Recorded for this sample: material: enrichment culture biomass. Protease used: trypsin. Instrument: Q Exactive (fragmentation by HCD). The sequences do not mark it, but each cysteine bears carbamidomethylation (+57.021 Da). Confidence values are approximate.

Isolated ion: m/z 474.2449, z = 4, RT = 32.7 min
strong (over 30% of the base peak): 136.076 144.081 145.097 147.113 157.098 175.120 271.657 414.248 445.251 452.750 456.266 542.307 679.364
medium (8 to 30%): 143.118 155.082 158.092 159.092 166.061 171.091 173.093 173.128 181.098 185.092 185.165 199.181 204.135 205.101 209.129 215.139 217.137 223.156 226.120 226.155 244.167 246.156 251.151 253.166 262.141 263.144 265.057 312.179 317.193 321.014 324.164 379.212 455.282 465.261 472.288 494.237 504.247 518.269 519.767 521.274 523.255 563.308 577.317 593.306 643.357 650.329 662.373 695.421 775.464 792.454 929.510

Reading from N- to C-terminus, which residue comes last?
Residue: arginine (R).

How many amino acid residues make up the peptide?
The peptide has 17 residues.

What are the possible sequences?
M[+15.9949]PGVGEHQIHIHPQAAR (fairly high)

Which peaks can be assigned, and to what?
- y1, 175.120
- y2, 246.156
- y3, 317.193
- y4, 445.251
- y5, 542.307
- y5^2+, 271.657
- y6, 679.364
- y7, 792.454
- y8, 929.510
- y8^2+, 465.261
- y1-17, 158.092
- y5-17^2+, 263.144
- y10-17^2+, 577.317
- b2-64, 181.098
- b6-64, 523.255
- int. HQI, 379.212